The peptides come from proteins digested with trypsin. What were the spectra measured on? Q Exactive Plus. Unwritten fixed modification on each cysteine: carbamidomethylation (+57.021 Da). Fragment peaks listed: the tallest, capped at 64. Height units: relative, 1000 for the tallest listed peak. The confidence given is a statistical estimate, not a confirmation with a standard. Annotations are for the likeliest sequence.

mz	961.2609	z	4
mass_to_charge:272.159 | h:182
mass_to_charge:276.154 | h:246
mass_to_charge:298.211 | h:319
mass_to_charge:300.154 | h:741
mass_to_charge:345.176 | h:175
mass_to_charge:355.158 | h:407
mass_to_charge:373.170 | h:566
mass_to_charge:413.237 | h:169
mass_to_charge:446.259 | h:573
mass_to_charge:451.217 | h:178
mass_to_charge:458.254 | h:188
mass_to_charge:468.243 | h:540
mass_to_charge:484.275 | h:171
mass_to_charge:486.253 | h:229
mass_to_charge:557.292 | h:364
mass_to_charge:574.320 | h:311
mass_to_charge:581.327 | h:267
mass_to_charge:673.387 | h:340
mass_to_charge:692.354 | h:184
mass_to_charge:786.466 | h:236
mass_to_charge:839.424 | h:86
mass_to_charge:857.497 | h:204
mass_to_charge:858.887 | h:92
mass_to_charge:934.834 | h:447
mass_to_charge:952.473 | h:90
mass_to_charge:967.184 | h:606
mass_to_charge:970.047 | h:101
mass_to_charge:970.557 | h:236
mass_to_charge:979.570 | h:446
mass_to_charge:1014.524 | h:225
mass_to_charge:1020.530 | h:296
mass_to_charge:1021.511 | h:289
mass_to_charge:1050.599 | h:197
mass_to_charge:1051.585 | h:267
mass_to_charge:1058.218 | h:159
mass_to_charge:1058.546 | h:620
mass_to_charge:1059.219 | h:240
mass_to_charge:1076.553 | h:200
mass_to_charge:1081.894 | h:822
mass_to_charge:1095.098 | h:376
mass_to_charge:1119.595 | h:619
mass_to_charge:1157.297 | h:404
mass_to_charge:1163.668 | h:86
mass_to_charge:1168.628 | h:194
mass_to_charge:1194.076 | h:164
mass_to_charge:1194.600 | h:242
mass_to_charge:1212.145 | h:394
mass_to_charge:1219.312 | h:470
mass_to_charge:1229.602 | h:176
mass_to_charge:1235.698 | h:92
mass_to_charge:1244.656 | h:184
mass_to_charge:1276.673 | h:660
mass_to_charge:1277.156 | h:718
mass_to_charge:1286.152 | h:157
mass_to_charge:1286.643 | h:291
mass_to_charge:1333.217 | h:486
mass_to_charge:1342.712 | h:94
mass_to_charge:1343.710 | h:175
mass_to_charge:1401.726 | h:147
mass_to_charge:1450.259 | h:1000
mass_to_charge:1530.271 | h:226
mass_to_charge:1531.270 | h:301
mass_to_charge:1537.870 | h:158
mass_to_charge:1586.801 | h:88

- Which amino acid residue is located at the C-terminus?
  Lysine [K].

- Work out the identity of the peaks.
  276.154 y2, 446.259 y4, 574.320 y5, 673.387 y6, 786.466 y7, 857.497 y8, 1537.870 y15, 970.047 y19++, 1051.585 y20++, 1095.098 y21++, 1168.628 y22++, 1212.145 y23++, 1276.673 y24++, 1333.217 y25++, 1401.726 y26++, 934.834 y26+++, 1450.259 y27++, 967.184 y27+++, 1530.271 y28++, 1020.530 y28+++, 1586.801 y29++, 1058.218 y29+++, 1081.894 y30+++, 1119.595 y31+++, 1157.297 y32+++, 1219.312 y34+++, 373.170 b4, 486.253 b5, 952.473 b17++, 557.292 y5-NH3, 355.158 b4-H2O, 468.243 b5-H2O, 581.327 b6-H2O, 345.176 a4, 272.159 int(GTL), 298.211 int(LLA), 300.154 int(GEL), 413.237 int(GELL)

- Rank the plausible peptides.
  SVGELLALCPHLESFSYASSRPQLAGTLALVQGLEK (confidence 99%)

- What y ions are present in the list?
  y2, y4, y5, y6, y7, y8, y15, y19, y20, y21, y22, y23, y24, y25, y26, y27, y28, y29, y30, y31, y32 and y34.

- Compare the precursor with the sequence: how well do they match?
  The calculated m/z comes out at 961.2594, for an error of +1.6 ppm.